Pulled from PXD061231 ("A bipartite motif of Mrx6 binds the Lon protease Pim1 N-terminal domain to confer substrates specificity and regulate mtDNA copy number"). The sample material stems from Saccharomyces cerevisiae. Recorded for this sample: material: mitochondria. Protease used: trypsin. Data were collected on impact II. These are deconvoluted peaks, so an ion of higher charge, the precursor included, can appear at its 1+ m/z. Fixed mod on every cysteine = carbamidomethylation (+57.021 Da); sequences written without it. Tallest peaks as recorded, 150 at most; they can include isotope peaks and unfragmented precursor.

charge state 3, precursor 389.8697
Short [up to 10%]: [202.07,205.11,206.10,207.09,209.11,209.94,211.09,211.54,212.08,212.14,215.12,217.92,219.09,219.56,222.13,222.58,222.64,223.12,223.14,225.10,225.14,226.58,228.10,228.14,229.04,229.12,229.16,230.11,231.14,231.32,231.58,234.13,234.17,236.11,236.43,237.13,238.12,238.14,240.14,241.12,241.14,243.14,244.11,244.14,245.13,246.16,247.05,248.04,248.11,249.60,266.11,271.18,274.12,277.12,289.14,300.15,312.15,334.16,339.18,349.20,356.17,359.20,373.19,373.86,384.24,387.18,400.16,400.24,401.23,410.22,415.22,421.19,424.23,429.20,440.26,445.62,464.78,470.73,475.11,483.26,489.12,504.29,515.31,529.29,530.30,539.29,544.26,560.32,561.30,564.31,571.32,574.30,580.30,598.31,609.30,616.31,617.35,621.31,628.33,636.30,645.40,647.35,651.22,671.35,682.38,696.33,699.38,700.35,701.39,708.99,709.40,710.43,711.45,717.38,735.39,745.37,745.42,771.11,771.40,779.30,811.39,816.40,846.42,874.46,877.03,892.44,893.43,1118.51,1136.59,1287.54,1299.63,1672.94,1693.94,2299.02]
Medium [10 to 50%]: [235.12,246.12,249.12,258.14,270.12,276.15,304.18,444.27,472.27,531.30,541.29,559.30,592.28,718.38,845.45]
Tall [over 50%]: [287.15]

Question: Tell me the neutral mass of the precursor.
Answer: 1166.587 Da, i.e. (m/z − 1.00728) × 3.

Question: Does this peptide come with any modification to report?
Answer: None.

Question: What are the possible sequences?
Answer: FRPASWFEK
Match confidence: almost certain, 99%

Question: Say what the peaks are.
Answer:
- 246.12: int. SW-28
- 249.12: int. FE-28
- 258.14: y2-18
- 274.12: int. SW
- 276.15: y2
- 277.12: int. FE
- 287.15: b2-17
- 304.18: b2
- 373.19: b6^2
- 401.23: b3
- 421.19: int. SWF
- 444.27: a4
- 472.27: b4
- 531.30: a5
- 541.29: b5-18
- 559.30: b5
- 592.28: y4-17
- 609.30: y4
- 696.33: y5
- 717.38: a6
- 745.37: b6
- 846.42: y7-18
- 892.44: b7